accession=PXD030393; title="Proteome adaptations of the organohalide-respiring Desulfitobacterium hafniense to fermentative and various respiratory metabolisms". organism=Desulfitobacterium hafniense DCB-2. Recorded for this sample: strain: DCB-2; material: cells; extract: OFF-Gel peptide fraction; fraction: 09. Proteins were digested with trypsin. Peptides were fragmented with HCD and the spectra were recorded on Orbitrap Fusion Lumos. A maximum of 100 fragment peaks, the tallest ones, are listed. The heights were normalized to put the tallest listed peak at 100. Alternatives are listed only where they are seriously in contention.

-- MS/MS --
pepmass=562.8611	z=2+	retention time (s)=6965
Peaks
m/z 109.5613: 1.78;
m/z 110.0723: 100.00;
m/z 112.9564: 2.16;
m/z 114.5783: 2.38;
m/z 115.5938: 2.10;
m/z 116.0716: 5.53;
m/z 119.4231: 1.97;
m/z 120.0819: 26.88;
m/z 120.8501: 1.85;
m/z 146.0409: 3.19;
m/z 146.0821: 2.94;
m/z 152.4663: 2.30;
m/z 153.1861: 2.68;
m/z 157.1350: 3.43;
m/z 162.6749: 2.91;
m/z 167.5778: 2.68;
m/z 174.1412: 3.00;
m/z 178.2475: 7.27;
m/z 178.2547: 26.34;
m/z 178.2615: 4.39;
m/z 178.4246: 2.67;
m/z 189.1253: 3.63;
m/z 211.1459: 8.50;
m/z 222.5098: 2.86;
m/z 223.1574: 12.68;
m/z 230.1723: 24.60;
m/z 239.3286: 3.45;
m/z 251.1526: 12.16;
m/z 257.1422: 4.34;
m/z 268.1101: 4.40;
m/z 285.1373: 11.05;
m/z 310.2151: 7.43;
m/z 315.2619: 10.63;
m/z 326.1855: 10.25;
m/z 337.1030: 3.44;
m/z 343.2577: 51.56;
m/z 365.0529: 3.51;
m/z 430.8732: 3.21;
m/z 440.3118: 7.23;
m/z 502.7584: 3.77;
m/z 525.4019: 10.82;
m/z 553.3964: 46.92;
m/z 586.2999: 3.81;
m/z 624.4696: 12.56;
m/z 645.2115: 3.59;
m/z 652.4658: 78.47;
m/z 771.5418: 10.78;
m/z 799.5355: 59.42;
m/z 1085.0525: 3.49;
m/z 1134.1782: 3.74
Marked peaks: 189.1253 is y2, 326.1855 is y3, 343.2577 is b1, 440.3118 is b2, 553.3964 is b3, 652.4658 is b4, 799.5355 is b5, 315.2619 is a1, 525.4019 is a3, 624.4696 is a4, 771.5418 is a5, 211.1459 is internal-PL, 223.1574 is internal-HL-28, 251.1526 is internal-HL, 257.1422 is internal-FH-28, 285.1373 is internal-FH, 310.2151 is internal-PLV, 110.0723 is immonium H, 120.0819 is immonium F, 230.1723 is intact tag
Best candidate: [TMT6plex]-LPLVFHLG
P(correct): 95%
Modifications: a TMT 6/10/11-plex tag on the N-terminus | Mass error: +10.7 ppm | Protein match: Carbon monoxide dehydrogenase (Dhaf_2798, B8FXA3) | Peptide ends: one end was not made by the enzyme